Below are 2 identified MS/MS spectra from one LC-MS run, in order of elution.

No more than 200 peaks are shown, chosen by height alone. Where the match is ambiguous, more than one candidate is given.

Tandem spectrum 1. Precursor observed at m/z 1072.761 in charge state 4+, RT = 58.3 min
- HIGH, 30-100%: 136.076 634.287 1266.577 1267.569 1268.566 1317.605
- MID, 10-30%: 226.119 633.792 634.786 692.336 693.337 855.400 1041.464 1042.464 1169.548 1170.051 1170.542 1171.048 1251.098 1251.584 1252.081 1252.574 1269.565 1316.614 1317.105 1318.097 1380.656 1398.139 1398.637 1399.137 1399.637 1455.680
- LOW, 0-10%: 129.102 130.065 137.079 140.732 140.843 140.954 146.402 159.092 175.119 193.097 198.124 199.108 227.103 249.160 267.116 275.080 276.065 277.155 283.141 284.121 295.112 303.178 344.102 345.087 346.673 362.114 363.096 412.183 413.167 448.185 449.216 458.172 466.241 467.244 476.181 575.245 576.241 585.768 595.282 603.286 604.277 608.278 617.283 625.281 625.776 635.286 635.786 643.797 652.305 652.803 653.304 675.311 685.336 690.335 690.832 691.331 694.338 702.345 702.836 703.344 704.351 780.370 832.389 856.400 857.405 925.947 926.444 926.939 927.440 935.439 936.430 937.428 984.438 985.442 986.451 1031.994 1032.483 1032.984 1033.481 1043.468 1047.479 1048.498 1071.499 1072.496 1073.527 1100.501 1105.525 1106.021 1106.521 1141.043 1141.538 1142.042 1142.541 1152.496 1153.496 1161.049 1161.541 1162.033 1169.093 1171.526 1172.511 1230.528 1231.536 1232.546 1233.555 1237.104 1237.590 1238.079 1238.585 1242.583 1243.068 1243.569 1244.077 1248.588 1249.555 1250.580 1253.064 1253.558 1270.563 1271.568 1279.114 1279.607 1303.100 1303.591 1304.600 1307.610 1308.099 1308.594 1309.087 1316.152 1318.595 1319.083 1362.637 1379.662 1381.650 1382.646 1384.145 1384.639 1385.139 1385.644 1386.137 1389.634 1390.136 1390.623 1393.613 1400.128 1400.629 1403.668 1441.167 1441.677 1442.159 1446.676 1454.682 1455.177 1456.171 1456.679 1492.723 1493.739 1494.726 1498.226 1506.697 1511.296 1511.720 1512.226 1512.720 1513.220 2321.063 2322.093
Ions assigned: 136.076 -> imm Y | 137.079 -> imm Y isotope | 159.092 -> imm W | 175.119 -> y(1) | 198.124 -> int PQ-CO | 199.108 -> int PE-CO | 226.119 -> int PQ | 227.103 -> int PE | 249.160 -> int YI-CO | 267.116 -> int YM-CO | 276.065 -> b(2) | 277.155 -> int YI | 283.141 -> int PQG | 295.112 -> int YM | 303.178 -> y(2) | 345.087 -> b(3)-H2O | 346.673 -> y(5)++ | 363.096 -> b(3) | 412.183 -> int PQGE | 448.185 -> a(4) | 449.216 -> y(3)-NH3 | 458.172 -> b(4)-H2O | 466.241 -> y(3) | 467.244 -> y(3) isotope | 476.181 -> b(4) | 575.245 -> int PQGEY | 595.282 -> y(4) | 604.277 -> b(5) | 608.278 -> b(11)-H2O++ | 617.283 -> b(11)++ | 625.281 -> y(10)-NH3++ | 633.792 -> y(10)++ | 643.797 -> b(12)-H2O++ | 652.803 -> b(12)++ | 653.304 -> b(12)++ isotope | 675.311 -> y(5)-NH3 | 685.336 -> b(6)-H2O | 690.335 -> y(11)++ | 690.832 -> y(11)++ isotope | 691.331 -> y(11)++ 2nd isotope | 692.336 -> y(5) | 693.337 -> y(5) isotope | 694.338 -> y(5) 2nd isotope | 702.345 -> b(13)++ | 703.344 -> b(6) | 704.351 -> b(6) isotope | 832.389 -> b(7) | 855.400 -> y(6) | 856.400 -> y(6) isotope | 857.405 -> y(6) 2nd isotope | 926.444 -> b(16)++ | 926.939 -> b(16)++ isotope | 927.440 -> b(16)++ 2nd isotope | 984.438 -> y(7) | 985.442 -> y(7) isotope | 986.451 -> y(7) 2nd isotope | 1031.994 -> b(18)++ | 1041.464 -> y(8) | 1042.464 -> y(8) isotope | 1043.468 -> y(8) 2nd isotope | 1047.479 -> b(10) | 1105.525 -> b(19)++ | 1106.021 -> b(19)++ isotope | 1106.521 -> b(19)++ 2nd isotope | 1141.043 -> b(20)++ | 1141.538 -> b(20)++ isotope | 1142.042 -> b(20)++ 2nd isotope | 1142.541 -> b(20)++ 3rd isotope | 1152.496 -> y(9)-NH3 | 1153.496 -> y(9)-NH3 isotope | 1161.049 -> b(21)-NH3++ | 1161.541 -> b(21)-NH3++ isotope | 1162.033 -> b(21)-NH3++ 2nd isotope | 1169.548 -> b(21)++ | 1170.051 -> b(21)++ isotope | 1242.583 -> b(22)-NH3++ | 1249.555 -> y(10)-NH3 | 1251.098 -> b(22)++ | 1266.577 -> y(10) | 1304.600 -> b(12) | 1307.610 -> b(23)-H2O++ | 1316.614 -> b(23)++ | 1317.105 -> b(23)++ isotope | 1317.605 -> b(23)++ 2nd isotope | 1318.097 -> b(23)++ 3rd isotope | 1362.637 -> y(11)-NH3 | 1379.662 -> y(11) | 1380.656 -> y(11) isotope | 1381.650 -> y(11) 2nd isotope | 1382.646 -> y(11) 3rd isotope | 1389.634 -> b(24)-NH3++ | 1390.136 -> b(24)-NH3++ isotope | 1398.139 -> b(24)++ | 1398.637 -> b(24)++ isotope | 1399.137 -> b(24)++ 2nd isotope | 1399.637 -> b(24)++ 3rd isotope | 1403.668 -> b(13) | 1454.682 -> b(25)++ | 1455.177 -> b(25)++ isotope | 1455.680 -> b(25)++ 2nd isotope | 1456.171 -> b(25)++ 3rd isotope | 2321.063 -> b(21)-NH3
Interpretation: C[+57.0215]N[+0.9840]SIKVEGGTWAVYERPNFAGYMYILPQGEYPEYQR picked at isotope +1 (confidence 90%)

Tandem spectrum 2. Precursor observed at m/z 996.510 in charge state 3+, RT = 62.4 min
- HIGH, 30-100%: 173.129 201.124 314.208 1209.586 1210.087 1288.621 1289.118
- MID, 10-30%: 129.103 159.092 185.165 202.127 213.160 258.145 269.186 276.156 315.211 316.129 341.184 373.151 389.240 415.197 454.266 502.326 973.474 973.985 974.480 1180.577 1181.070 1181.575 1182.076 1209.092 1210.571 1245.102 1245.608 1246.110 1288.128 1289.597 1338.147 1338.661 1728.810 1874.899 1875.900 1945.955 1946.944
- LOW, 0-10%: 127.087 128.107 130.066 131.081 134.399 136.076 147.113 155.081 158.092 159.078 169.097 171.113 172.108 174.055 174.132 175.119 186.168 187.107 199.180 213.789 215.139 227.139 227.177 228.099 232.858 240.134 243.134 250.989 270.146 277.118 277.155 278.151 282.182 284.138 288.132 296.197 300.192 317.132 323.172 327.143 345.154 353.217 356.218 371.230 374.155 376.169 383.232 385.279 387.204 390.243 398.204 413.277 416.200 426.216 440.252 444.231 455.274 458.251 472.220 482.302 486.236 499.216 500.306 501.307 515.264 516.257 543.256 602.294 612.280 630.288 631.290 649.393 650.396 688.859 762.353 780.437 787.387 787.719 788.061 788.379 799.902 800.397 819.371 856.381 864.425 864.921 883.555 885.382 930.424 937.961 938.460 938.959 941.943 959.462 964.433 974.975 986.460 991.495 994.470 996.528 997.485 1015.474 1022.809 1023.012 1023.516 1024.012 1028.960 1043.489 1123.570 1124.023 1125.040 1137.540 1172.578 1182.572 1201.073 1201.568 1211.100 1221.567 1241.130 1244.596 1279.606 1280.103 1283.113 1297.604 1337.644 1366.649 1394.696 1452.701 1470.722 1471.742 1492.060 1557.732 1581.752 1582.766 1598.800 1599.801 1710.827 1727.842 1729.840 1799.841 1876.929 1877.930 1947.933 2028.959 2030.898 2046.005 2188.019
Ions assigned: 127.087 -> int GP-CO | 129.103 -> y(1)-H2O | 130.066 -> y(2)-NH3++ | 131.081 -> int SA-CO | 147.113 -> y(1) | 155.081 -> int GP | 159.078 -> int SA | 159.092 -> imm W | 169.097 -> int VS-H2O | 171.113 -> int VA | 173.129 -> a(2) | 174.132 -> a(2) isotope | 185.165 -> int IV-CO | 186.168 -> int IV-CO isotope | 187.107 -> int VS | 199.180 -> int II-CO | 201.124 -> b(2) | 202.127 -> b(2) isotope | 213.160 -> int IV | 215.139 -> int LE-CO | 227.177 -> int II | 243.134 -> int LE | 258.145 -> y(2)-H2O | 276.156 -> y(2) | 277.118 -> int FE | 282.182 -> int IVS-H2O | 288.132 -> int PW[+31.9898]-CO | 296.197 -> b(3)-H2O | 300.192 -> int IVS | 314.208 -> b(3) | 315.211 -> b(3) isotope | 316.129 -> int PW[+31.9898] | 317.132 -> int PW[+31.9898] isotope | 356.218 -> int ILE | 371.230 -> y(3)-H2O | 373.151 -> int GPW[+31.9898] | 374.155 -> int GPW[+31.9898] isotope | 385.279 -> a(4) | 389.240 -> y(3) | 390.243 -> y(3) isotope | 413.277 -> b(4) | 415.197 -> int PW[+31.9898]V | 416.200 -> int PW[+31.9898]V isotope | 472.220 -> int GPW[+31.9898]V | 482.302 -> b(5)-H2O | 486.236 -> int PW[+31.9898]VA | 500.306 -> b(5) | 501.307 -> b(5) isotope | 502.326 -> y(4) | 649.393 -> y(5) | 650.396 -> y(5) isotope | 780.437 -> y(6) | 799.902 -> y(13)++ | 800.397 -> y(13)++ isotope | 864.425 -> y(14)++ | 864.921 -> y(14)++ isotope | 937.961 -> y(15)++ | 938.460 -> y(15)++ isotope | 938.959 -> y(15)++ 2nd isotope | 973.474 -> y(16)++ | 1023.012 -> y(17)++ | 1023.516 -> y(17)++ isotope | 1024.012 -> y(17)++ 2nd isotope | 1180.577 -> y(19)++ | 1181.070 -> y(19)++ isotope | 1181.575 -> y(19)++ 2nd isotope | 1182.076 -> y(19)++ 3rd isotope | 1209.092 -> y(20)++ | 1209.586 -> y(20)++ isotope | 1210.087 -> y(20)++ 2nd isotope | 1244.596 -> y(21)++ | 1245.102 -> y(21)++ isotope | 1245.608 -> y(21)++ 2nd isotope | 1246.110 -> y(21)++ 3rd isotope | 1279.606 -> y(22)-NH3++ | 1280.103 -> y(22)-NH3++ isotope | 1288.128 -> y(22)++ | 1288.621 -> y(22)++ isotope | 1289.118 -> y(22)++ 2nd isotope | 1337.644 -> y(23)++ | 1470.722 -> y(12) | 1581.752 -> y(13)-NH3 | 1582.766 -> y(13)-NH3 isotope | 1598.800 -> y(13) | 1599.801 -> y(13) isotope | 1710.827 -> y(14)-NH3 | 1727.842 -> y(14) | 1874.899 -> y(15) | 1875.900 -> y(15) isotope | 1945.955 -> y(16) | 1946.944 -> y(16) isotope | 1947.933 -> y(16) 2nd isotope
Interpretation: SIIVSAGPW[+31.9898]VAFEQSNFRGEMFILEK (confidence 85%)

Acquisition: The sample originates from Homo sapiens. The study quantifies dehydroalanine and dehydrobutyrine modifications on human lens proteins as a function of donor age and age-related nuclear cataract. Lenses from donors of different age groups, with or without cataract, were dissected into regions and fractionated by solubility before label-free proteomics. Cleaved with trypsin. Which instrument and fragmentation? Q Exactive and HCD.